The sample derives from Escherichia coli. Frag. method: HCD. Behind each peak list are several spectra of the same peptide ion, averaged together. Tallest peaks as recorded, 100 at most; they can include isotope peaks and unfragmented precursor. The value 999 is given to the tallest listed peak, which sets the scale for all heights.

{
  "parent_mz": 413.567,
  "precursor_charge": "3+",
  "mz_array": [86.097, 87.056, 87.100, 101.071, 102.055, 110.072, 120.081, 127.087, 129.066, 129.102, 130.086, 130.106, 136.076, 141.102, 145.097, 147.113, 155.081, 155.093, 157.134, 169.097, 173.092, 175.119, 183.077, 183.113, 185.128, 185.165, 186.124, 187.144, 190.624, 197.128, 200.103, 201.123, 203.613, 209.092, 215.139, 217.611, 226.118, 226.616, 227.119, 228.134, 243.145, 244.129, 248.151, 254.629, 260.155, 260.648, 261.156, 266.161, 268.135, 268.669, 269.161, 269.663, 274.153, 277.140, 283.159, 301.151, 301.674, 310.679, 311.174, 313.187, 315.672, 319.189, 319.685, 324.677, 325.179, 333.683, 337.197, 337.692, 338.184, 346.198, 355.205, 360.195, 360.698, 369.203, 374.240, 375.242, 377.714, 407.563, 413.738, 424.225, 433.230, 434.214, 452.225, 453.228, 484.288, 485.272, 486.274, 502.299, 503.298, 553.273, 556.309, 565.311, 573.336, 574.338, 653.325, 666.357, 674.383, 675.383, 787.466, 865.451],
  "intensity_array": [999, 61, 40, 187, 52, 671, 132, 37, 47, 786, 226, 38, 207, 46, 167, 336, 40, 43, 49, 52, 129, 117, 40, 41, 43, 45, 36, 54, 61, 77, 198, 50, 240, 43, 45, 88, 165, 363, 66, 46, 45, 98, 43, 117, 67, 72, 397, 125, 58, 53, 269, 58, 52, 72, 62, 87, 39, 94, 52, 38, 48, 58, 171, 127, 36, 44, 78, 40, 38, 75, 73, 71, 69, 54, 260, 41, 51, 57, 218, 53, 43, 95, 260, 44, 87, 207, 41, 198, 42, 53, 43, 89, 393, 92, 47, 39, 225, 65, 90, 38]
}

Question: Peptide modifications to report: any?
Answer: Yes. To report: deamidation on N4.

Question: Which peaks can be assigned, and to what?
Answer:
y1 147.113
y2 261.156
y3 374.240
y4 502.299
y5 573.336
y6 674.383
y6²⁺ 337.692
y7 787.466
y9³⁺ 325.179
b2 266.161
b3 337.197
b4 452.225
b4²⁺ 226.616
b5 565.311
b5²⁺ 283.159
b6 666.357
b6²⁺ 333.683
b7²⁺ 369.203
b8 865.451
b8²⁺ 433.230
y1-H2O 129.102
y1-NH3 130.086
y2-H2O 243.145
y2-NH3 244.129
y4-H2O 484.288
y4-NH3 485.272
y5-NH3 556.309
b2-H2O 248.151
b3-H2O 319.189
b4-H2O 434.214
b4-H2O²⁺ 217.611
b5-H2O²⁺ 274.153
b6-H2O²⁺ 324.677
b7-H2O²⁺ 360.195
b8-H2O²⁺ 424.225
precursor-H2O³⁺ 407.563
internal-TA-CO 145.097
internal-TA-H2O 155.081
internal-TA 173.092
internal-LT-CO 187.144
internal-LT-H2O 197.128
internal-AQ 200.103
internal-LT 215.139
internal-IN 228.134
internal-TAQ 301.151
internal-AQI 313.187
imm. L/I 86.097
imm. N 87.056
imm. Q 101.071
imm. H 110.072
imm. L/I M+1 87.100
y1-H2O M+1 130.106
b4²⁺ M+1 227.119
y3 M+1 375.242
b4 M+1 453.228
y4-NH3 M+1 486.274
y4 M+1 503.298
y5 M+1 574.338
y6 M+1 675.383

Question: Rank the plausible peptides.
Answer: HKAN[Deamidated]LTAQINK (0.99)